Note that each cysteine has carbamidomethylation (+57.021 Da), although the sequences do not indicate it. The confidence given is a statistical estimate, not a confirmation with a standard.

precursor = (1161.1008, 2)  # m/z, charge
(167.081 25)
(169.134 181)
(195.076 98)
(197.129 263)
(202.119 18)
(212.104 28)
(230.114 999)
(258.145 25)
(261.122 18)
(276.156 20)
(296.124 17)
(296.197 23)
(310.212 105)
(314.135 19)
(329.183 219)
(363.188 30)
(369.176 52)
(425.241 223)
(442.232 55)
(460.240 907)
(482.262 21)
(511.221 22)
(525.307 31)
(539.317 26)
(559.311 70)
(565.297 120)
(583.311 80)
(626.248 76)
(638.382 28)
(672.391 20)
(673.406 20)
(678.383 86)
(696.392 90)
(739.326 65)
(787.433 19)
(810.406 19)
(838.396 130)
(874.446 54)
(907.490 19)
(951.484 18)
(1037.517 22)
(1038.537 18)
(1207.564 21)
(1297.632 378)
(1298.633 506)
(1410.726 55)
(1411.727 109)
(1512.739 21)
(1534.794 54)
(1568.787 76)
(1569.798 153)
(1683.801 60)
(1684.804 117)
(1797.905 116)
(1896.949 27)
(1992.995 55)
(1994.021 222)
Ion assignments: 169.134 -> int(VP-CO), 197.129 -> int(VP), 202.119 -> a2, 212.104 -> b2-H2O, 230.114 -> b2, 258.145 -> y2-H2O, 261.122 -> int(PY), 276.156 -> y2, 296.124 -> int(PSE-H2O), 296.197 -> int(VPV), 310.212 -> int(PVL), 314.135 -> int(PSE), 329.183 -> b3, 363.188 -> y3, 425.241 -> int(PVLD), 442.232 -> y4-H2O, 460.240 -> y4, 482.262 -> int(PVLDG), 511.221 -> int(PYYS), 525.307 -> b5, 559.311 -> y5, 583.311 -> int(PVLDGT), 626.248 -> int(PYYSD), 638.382 -> b6, 672.391 -> y6, 739.326 -> int(PYYSDL), 787.433 -> y7, 874.446 -> y8, 1037.517 -> y9, 1297.632 -> y11, 1298.633 -> y11 M+1, 1410.726 -> y12, 1534.794 -> b14, 1568.787 -> y14, 1683.801 -> y15, 1684.804 -> y15 M+1, 1992.995 -> y18
Sequences that fit:
- TQVPVLDGTLPYYSDLVPSEK (99%)
Calculated mass: 2320.1838 Da; Error: +1.4 ppm; Bonds covered: 15 of 20; Precursor neutral mass: 2320.187 Da; Residues whose order the peaks leave open: T1-Q2, P4-V5, G8-T9, P11-Y12, E20-K21

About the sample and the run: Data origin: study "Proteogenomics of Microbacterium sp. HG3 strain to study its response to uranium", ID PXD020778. Biological source: Microbacterium sp. Experimental condition: strain: HG3. Digestion protease: trypsin. The data come from Q Exactive HF.